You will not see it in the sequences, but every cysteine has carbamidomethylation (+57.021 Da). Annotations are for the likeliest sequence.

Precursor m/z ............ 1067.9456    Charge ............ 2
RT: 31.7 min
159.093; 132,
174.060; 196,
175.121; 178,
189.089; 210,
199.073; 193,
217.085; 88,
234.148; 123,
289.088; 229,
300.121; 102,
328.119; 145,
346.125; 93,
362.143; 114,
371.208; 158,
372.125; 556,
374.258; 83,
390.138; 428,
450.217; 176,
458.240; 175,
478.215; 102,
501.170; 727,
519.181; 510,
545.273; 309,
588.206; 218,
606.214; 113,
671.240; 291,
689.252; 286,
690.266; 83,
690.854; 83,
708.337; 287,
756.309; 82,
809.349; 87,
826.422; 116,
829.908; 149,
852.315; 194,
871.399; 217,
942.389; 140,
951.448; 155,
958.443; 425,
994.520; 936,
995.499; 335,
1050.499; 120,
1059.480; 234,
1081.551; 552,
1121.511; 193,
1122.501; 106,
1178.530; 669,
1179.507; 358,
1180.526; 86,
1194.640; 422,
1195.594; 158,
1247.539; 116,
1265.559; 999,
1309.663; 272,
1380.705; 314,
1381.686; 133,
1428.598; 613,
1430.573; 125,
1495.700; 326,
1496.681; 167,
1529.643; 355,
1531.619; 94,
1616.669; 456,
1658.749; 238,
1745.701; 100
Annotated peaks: b1 at 174.060 | internal-ST at 189.089 | internal-DT-H2O at 199.073 | internal-DT at 217.085 | y2 at 234.148 | b2 at 289.088 | internal-DTE-H2O at 328.119 | internal-DTE at 346.125 | a3 at 362.143 | y3 at 371.208 | b3-H2O at 372.125 | b3 at 390.138 | y4 at 458.240 | b4-H2O at 501.170 | b4 at 519.181 | y5 at 545.273 | b5-H2O at 588.206 | b5 at 606.214 | b6-H2O at 689.252 | y6 at 708.337 | b7-H2O at 852.315 | y7 at 871.399 | y8 at 958.443 | y9 at 1121.511 | y10 at 1178.530 | y11-H2O at 1247.539 | y11 at 1265.559 | y12 at 1428.598 | y13 at 1529.643
Ranked matches: {"(ac)-MDTESTYSGYSYYSSHSK": "high, 99%"}
Modified residues: acetylation on the N-terminus
Precursor mass error: +13.7 ppm
Bonds covered: 16 of 17
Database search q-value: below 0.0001
Species: Homo sapiens
Neutral mass: 2133.877 Da
Stretches of unproven order: S17-K18

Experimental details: Origin (species): Homo sapiens. Conditions of this sample: strain: HK-2; material: cells. The protein sample was treated with trypsin for digestion. The instrument was Q Exactive, and the fragmentation method was HCD.